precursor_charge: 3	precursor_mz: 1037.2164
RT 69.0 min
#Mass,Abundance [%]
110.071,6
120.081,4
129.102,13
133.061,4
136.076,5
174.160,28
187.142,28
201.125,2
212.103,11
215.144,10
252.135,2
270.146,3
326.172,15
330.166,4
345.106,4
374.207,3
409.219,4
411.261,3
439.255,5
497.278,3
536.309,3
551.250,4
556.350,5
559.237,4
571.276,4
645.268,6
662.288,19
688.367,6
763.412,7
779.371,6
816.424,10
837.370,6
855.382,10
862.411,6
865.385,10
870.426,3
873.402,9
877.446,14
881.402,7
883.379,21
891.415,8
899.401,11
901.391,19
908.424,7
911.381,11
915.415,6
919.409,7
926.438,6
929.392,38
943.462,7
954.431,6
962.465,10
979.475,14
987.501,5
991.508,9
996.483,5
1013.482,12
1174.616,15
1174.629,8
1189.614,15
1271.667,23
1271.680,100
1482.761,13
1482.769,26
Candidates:
1) PIYTNVQYPIPIDIPNPPTVNPTGVYAR | 90%
Modifications: none; Chemical formula: C145H221N35O41; Bond coverage: 11 of 27; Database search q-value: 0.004; Neutral mass: 3108.627 Da
Fragment assignments: y12 at 1271.680; y14 at 1482.769; b10 at 1189.614; y11 at 1174.616; PID internal at 326.172; y8 at 877.446; b8 at 979.475; b7 at 816.424; b8-17 at 962.465; y7 at 763.412; b6 at 688.367; IPID internal at 439.255; immonium Y at 136.076; y3 at 409.219; PIPID internal at 536.309; b3 at 374.207

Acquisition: The protein sample was treated with trypsin for digestion.